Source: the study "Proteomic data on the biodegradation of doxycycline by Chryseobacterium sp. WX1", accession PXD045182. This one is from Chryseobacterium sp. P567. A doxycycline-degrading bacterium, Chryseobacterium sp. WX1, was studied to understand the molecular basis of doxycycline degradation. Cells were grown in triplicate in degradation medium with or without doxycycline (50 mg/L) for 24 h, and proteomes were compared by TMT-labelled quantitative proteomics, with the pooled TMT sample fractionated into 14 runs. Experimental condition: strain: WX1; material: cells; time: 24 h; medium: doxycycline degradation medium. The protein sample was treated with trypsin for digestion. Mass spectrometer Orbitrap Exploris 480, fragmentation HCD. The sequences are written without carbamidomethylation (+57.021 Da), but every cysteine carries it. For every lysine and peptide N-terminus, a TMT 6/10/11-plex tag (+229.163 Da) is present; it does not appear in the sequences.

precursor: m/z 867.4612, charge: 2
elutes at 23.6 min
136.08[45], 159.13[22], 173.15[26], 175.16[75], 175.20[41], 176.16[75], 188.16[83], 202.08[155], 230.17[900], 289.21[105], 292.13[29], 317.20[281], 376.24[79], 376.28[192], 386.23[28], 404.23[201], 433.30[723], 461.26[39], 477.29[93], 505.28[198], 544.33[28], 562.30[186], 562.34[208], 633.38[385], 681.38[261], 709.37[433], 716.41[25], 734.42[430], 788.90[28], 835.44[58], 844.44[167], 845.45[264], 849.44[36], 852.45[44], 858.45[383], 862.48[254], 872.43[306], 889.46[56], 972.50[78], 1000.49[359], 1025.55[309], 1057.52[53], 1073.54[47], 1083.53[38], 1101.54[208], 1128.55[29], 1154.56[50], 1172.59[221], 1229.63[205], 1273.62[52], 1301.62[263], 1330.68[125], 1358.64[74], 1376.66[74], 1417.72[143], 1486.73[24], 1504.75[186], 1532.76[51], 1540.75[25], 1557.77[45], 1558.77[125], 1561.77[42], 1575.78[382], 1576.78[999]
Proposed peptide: SSTGFYQTAEGK, 99%
Chemical formula: C71[13C]8H122N16[15N]2O25; Precursor mass error: +2.4 ppm; Explained intensity: 73%; Neutral mass: 1732.908 Da; Residues the ladder does not order: none
Ion assignments:
230.17 → whole tag
433.30 → y2+
709.37 → b5+
734.42 → y5+
633.38 → y4+
858.45 → precursor-H2O++
1000.49 → b7+
1025.55 → y7+
872.43 → b6+
317.20 → b1+
845.45 → y6-NH3+
1301.62 → b10+
681.38 → a5+
862.48 → y6+
562.34 → y3+
1101.54 → b8+
1229.63 → y9+
404.23 → b2+
505.28 → b3+
376.28 → y1+
562.30 → b4+
844.44 → a6+
1417.72 → y11+
1330.68 → y10+
289.21 → a1+
477.29 → a3+
376.24 → a2+
972.50 → a7+
1358.64 → b11+
1273.62 → a10+
1154.56 → b9-H2O+
1073.54 → a8+
136.08 → Y immonium
1083.53 → b8-H2O+
292.13 → int(YQ)
544.33 → y3-H2O+
386.23 → b2-H2O+
716.41 → y5-H2O+